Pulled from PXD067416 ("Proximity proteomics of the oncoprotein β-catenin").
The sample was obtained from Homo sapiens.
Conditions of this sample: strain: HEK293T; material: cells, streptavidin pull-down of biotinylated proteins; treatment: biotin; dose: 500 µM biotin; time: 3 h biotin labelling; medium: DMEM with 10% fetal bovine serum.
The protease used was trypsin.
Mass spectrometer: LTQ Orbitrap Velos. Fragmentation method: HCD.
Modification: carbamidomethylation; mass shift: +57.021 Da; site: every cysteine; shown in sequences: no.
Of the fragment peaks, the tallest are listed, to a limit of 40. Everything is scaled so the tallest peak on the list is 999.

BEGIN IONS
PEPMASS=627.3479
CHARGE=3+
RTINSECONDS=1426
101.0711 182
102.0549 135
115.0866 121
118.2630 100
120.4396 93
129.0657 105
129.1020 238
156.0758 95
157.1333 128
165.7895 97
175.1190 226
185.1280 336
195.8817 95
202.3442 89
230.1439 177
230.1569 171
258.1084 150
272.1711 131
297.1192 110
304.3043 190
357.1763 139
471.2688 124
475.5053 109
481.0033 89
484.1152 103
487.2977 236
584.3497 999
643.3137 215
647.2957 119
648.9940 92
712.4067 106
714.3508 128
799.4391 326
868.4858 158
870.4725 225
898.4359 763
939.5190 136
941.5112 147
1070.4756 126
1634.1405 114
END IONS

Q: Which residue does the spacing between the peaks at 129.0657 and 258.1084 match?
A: gap=129.0427; residue=glutamate (E); residue mass=129.0426

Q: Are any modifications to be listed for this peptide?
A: The answer is no.

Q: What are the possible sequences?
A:
  AGELKVVNGAAASQPPSKR [0.99]

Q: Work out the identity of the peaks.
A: a2 (101.0711); immonium E (102.0549); b2 (129.0657); y1 (175.1190); b3 (258.1084); y4 (487.2977); y5 (584.3497); y6 (712.4067); y7 (799.4391); b9 (868.4858); y8 (870.4725); b10 (939.5190); y9 (941.5112)

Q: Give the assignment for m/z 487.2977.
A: mz=487.2977; ion=y4; description=the last 4 residues (PSKR), charge 1+